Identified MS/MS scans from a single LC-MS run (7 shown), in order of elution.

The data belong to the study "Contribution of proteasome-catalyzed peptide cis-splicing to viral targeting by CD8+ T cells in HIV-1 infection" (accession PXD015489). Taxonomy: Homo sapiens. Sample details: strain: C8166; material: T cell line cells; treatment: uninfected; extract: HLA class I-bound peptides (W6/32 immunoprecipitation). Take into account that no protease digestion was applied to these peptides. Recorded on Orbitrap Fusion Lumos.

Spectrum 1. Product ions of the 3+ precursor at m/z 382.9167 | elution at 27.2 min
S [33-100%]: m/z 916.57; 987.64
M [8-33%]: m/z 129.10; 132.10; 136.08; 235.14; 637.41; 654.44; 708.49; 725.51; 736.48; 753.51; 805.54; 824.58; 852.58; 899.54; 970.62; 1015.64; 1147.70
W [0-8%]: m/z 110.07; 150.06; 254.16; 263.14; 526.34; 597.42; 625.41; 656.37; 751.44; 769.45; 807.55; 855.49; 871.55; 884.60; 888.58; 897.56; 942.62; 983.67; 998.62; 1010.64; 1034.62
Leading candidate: YVKKRIQVI [near certain, 99%]
Formula: C54H95N15O12
Monoisotopic mass: 1145.7285 Da
Matched peaks: 132.10 (y1+); 136.08 (imm Y); 235.14 (a2+); 263.14 (b2+); 526.34 (internal KRIQ); 884.60 (y7+); 888.58 (a7+); 899.54 (b7-NH3+); 916.57 (b7+); 983.67 (y8+); 987.64 (a8+); 998.62 (b8-NH3+); 1015.64 (b8+)

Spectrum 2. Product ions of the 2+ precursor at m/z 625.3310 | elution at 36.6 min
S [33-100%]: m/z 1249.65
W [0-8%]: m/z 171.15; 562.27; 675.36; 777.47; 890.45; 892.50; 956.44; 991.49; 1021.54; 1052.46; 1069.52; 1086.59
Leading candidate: VEEDGIRRLY [very likely, 90%]
Formula: C54H88N16O18
Monoisotopic mass: 1248.6463 Da
Matched peaks: 777.47 (y6+); 892.50 (y7+); 1021.54 (y8+); 1249.65 (prec+)

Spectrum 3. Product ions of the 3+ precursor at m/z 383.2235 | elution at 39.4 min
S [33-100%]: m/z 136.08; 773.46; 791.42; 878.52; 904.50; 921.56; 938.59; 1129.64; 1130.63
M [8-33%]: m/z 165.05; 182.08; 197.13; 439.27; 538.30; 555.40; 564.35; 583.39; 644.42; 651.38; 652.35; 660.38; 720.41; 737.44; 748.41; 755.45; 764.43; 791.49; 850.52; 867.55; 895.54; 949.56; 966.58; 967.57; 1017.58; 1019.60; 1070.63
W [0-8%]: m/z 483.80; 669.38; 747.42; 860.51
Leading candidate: QLDRRILAY [near certain, 99%]
Formula: C51H86N16O14
Monoisotopic mass: 1146.6509 Da
Matched peaks: 136.08 (imm Y); 182.08 (y1+); 439.27 (b7-H2O++); 483.80 (b8++); 652.35 (b5-NH3+); 669.38 (b5+); 791.49 (y6+); 867.55 (a7+); 878.52 (b7-NH3+); 895.54 (b7+); 938.59 (a8+); 949.56 (b8-NH3+); 966.58 (b8+); 1019.60 (y8+)

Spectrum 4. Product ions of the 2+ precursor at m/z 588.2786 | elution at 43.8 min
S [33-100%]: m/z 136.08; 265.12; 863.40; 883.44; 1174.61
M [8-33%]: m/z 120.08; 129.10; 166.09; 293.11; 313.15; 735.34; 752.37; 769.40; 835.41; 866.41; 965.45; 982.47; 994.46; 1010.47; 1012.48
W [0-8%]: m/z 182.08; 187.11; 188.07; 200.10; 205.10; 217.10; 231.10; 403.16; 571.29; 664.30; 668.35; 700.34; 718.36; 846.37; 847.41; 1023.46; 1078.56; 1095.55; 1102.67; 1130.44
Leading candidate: YENTRAQFF [near certain, 99%]
Formula: C54H74N14O16
Monoisotopic mass: 1174.5407 Da
Matched peaks: 120.08 (imm F); 136.08 (imm Y); 166.09 (y1+); 200.10 (internal AQ); 265.12 (a2+); 293.11 (b2+); 313.15 (y2+); 664.30 (b5+); 668.35 (y5+); 735.34 (b6+); 752.37 (y6-NH3+); 769.40 (y6+); 835.41 (a7+); 846.37 (b7-NH3+); 863.40 (b7+); 866.41 (y7-NH3+); 883.44 (y7+); 982.47 (a8+); 1010.47 (b8+); 1012.48 (y8+)

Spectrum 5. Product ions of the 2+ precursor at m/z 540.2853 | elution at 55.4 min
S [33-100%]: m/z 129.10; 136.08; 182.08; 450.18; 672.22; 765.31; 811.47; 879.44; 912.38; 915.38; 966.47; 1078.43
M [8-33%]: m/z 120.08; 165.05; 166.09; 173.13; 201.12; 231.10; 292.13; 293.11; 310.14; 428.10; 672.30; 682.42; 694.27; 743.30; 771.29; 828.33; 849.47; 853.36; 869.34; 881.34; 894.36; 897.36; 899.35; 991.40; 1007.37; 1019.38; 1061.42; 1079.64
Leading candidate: LSDEEIVKF [very likely, 90%]
Formula: C49H78N10O17
Monoisotopic mass: 1078.5546 Da
Matched peaks: 120.08 (imm F); 166.09 (y1+); 173.13 (a2+); 201.12 (b2+); 879.44 (y7+); 966.47 (y8+)

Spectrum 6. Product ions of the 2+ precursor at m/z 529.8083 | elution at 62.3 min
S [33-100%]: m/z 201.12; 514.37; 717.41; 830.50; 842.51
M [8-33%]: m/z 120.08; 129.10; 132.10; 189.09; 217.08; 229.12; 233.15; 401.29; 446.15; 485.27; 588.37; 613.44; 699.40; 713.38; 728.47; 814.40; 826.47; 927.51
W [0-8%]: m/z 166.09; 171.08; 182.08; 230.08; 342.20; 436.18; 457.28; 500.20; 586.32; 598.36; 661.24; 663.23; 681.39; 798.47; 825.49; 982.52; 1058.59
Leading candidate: DLIEKNLTL [near certain, 99%]
Formula: C47H83N11O16
Monoisotopic mass: 1057.6019 Da
Matched peaks: 132.10 (y1+); 201.12 (a2+); 229.12 (b2+); 233.15 (y2+); 342.20 (b3+); 457.28 (internal KNLT); 485.27 (internal IEKN); 588.37 (y5+); 699.40 (y6-H2O+); 713.38 (b6+); 717.41 (y6+); 798.47 (a7+); 826.47 (b7+); 830.50 (y7+); 927.51 (b8+)
Likely interfering peptide: SENDVIRLI [z=2] - 217.08 (b2+); 401.29 (y3+); 446.15 (b4+); 514.37 (y4+); 613.44 (y5+); 728.47 (y6+); 814.40 (b7+); 842.51 (y7+)

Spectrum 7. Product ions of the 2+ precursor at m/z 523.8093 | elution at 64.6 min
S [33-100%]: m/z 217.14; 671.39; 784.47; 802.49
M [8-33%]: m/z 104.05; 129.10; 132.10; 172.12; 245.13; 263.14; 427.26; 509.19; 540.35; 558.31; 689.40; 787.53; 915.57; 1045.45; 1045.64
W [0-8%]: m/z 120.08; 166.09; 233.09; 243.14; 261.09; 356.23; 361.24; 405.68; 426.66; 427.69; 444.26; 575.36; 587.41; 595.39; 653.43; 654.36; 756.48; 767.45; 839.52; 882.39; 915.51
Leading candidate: MILNKALML [near certain, 99%]
Formula: C47H87N11O11S2
Monoisotopic mass: 1045.6028 Da
Matched peaks: 104.05 (imm M); 132.10 (y1+); 217.14 (a2+); 243.14 (internal NK); 245.13 (b2+); 263.14 (y2+); 356.23 (internal LNK); 427.26 (internal LNKA); 444.26 (internal KALM); 575.36 (y5+); 654.36 (b6-NH3+); 671.39 (b6+); 689.40 (y6+); 756.48 (a7+); 767.45 (b7-NH3+); 784.47 (b7+); 802.49 (y7+); 915.51 (b8+); 915.57 (y8+)